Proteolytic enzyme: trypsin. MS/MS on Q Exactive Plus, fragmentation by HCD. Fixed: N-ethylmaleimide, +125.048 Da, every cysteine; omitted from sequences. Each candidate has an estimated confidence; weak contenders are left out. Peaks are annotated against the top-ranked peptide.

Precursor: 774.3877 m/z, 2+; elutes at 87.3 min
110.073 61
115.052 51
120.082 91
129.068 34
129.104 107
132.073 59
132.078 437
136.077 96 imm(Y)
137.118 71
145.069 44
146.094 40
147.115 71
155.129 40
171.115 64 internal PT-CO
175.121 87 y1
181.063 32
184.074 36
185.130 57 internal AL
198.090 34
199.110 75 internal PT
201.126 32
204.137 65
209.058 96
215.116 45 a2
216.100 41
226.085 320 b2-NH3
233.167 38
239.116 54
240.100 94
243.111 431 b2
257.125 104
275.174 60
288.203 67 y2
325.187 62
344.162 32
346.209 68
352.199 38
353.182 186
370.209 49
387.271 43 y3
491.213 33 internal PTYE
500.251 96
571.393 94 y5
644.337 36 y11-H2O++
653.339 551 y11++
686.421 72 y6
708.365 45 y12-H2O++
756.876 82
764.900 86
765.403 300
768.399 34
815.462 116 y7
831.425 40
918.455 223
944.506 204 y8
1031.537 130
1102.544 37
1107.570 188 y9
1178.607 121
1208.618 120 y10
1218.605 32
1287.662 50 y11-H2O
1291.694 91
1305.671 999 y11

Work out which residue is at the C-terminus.
Arginine, i.e. R.

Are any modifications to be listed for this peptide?
No modifications to list.

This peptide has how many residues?
Residues: 13.

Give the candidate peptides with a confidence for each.
NQPTYEEDALVLR - almost certain

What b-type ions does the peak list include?
b2.

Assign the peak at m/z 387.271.
The ion y3 accounts for m/z 387.271: the last 3 residues (VLR), charge 1+.

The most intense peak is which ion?
The identity of the m/z 1305.671 peak is y11: the last 11 residues (PTYEEDALVLR), charge 1+.